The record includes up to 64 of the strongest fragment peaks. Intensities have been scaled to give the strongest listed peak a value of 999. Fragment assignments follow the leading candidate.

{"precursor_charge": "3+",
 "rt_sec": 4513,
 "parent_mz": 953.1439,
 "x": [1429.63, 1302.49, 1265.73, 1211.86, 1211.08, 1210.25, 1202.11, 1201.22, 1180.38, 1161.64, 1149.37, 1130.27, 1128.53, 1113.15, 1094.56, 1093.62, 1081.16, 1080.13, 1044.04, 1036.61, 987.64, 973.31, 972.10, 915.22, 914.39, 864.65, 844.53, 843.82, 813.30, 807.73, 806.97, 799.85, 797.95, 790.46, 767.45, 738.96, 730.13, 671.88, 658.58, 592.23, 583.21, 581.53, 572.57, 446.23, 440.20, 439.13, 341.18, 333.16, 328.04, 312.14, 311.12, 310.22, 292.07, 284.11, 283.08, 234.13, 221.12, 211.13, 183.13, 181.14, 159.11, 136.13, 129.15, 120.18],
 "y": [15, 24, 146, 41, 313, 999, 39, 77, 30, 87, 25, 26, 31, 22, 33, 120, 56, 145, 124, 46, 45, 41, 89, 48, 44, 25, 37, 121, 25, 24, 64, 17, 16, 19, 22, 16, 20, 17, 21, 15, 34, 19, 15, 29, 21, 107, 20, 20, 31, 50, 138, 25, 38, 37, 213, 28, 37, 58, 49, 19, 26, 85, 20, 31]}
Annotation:
234.13  y2 +SK
333.16  y3 +V
446.23  y4 +L
583.21  y5 +H
914.39  y15++
972.10  y16++ +D
1036.61  y17++ +E
1080.13  y18++ +S
1161.64  y19++ +Y
1210.25  y20++ +P
311.12  b2 +FY
439.13  b3 +Q
915.22  b7
129.15  y1-H2O
1201.22  y20-H2O++
843.82  y21-H2O+++
283.08  a2
136.13  immonium Y
440.20  b3 13C
Peptide: FYQPYSEDTQQQIIRETFHLVSK
Confidence: very strong, 99%
Lower-ranked matches: none
Elemental formula: C130H193N33O40
Error: +0.6 ppm
Explained intensity: 55%
Bonds covered: 11 of 22
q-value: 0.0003
Protein's organism: Mus musculus
Neutral mass: 2856.410 Da

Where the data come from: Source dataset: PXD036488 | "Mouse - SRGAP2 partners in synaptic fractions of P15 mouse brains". This sample is of Mus musculus origin. Recorded for this sample: strain: Swiss; material: brain synaptic membrane fraction; time: postnatal day 15; extract: co-immunoprecipitation, on-bead tryptic digest. The peptides come from proteins digested with trypsin. Instrument used: Orbitrap Fusion. Fragmentation used: HCD. Low-resolution MS/MS; allow 0.5 m/z on fragment masses.